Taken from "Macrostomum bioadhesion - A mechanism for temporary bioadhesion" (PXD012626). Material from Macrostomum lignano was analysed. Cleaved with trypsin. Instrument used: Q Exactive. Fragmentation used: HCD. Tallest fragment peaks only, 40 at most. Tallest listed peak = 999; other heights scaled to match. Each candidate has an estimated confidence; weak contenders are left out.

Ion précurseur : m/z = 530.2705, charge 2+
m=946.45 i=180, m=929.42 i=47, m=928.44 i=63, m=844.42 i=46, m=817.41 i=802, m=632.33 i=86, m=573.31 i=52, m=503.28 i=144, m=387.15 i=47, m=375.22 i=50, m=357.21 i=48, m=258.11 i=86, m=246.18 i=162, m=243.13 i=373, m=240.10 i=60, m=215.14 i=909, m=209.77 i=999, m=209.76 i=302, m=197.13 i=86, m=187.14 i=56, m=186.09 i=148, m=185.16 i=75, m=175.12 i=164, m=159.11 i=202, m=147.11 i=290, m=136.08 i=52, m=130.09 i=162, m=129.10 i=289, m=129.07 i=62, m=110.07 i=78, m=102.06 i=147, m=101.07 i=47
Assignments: [(147.11, "y1+ +K"), (246.18, "y2+ +V"), (375.22, "y3+ +E"), (503.28, "y4+ +Q"), (632.33, "y5+ +E"), (817.41, "y7+ +GQ"), (946.45, "y8+ +E"), (243.13, "b2+ +LE"), (129.10, "y1-H2O+"), (130.09, "y1-NH3+"), (357.21, "y3-H2O+"), (928.44, "y8-H2O+"), (929.42, "y8-NH3+"), (215.14, "a2+"), (186.09, "int(GQ)"), (240.10, "int(QE-H2O)"), (258.11, "int(QE)"), (387.15, "int(EQE)"), (101.07, "immonium Q"), (102.06, "immonium E")]
Peptide candidates:
* LEGQEQEVK, probability 99%
Modifications: none
Theoretical neutral mass: 1058.5244 Da
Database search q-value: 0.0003
Protein match: Endoplasmic reticulum transmembrane protein (BOX15_Mlig023493g1, A0A267E7D0)
Protein's organism: Macrostomum lignano
Precursor neutral mass: 1058.526 Da
Order taken from the database: G3-Q4